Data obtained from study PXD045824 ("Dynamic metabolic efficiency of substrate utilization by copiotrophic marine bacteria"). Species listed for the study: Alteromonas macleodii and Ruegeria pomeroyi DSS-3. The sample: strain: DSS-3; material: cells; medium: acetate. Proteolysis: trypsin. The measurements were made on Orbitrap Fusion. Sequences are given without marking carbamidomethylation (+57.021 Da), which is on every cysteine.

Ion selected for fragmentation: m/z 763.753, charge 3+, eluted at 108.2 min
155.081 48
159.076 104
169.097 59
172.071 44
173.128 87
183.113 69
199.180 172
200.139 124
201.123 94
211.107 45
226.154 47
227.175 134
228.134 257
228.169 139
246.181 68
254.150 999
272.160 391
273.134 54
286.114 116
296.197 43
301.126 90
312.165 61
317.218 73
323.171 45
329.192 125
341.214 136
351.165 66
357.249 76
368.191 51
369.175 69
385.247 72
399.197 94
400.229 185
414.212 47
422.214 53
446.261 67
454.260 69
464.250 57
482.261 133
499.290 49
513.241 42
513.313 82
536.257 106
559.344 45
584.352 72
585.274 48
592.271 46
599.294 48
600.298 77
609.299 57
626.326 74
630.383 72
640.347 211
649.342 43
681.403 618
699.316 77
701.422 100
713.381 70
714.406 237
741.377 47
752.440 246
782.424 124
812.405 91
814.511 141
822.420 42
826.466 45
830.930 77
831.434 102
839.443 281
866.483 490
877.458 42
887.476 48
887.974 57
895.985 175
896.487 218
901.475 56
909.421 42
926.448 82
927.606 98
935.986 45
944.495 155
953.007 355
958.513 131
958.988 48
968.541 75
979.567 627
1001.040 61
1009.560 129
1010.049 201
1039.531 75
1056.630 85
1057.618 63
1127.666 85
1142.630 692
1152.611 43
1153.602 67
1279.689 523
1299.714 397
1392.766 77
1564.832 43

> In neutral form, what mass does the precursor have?
A neutral mass of 2288.237 Da follows from (m/z − 1.00728) × 3.

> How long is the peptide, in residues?
Residue count: 22.

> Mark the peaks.
y3 +GPR 329.19, y4 +A 400.23, y5 +I 513.31, y6 +A 584.35, y7 +P 681.40, y8 +A 752.44, y9 +N 866.48, y10 +L 979.57, y11 +Y 1142.63, y12 +H 1279.69, y12++ 640.35, y13 +I 1392.77, y15++ +GN 782.42, y16++ +N 839.44, y17++ +L 895.99, y18++ +N 953.01, b2 +AS 159.08, b3 +L 272.16, b4 +L 385.25, b5 +N 499.29, y3-NH3 312.17, y16-NH3++ 830.93, y17-NH3++ 887.48, y18-NH3++ 944.50, b3-H2O 254.15, b5-NH3 482.26, a4 357.25, internal-GP 155.08, internal-AP 169.10, internal-NG 172.07, internal-SL-CO 173.13, internal-SL-H2O 183.11, internal-LL-CO 199.18, internal-LN-CO 200.14, internal-SL 201.12, internal-LL 227.18, internal-LN 228.13, internal-NGN 286.11, internal-NLNG 399.20, internal-IHY 414.21, internal-GNIH 422.21, y16-NH3++ isotope 831.43, y17-NH3++ isotope 887.97, y17++ isotope 896.49

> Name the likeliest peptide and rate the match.
ASLLNLNGNIHYLNAPAIAGPR
Match probability: 99%

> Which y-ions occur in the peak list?
y3, y4, y5, y6, y7, y8, y9, y10, y11, y12, y13, y15, y16, y17 and y18.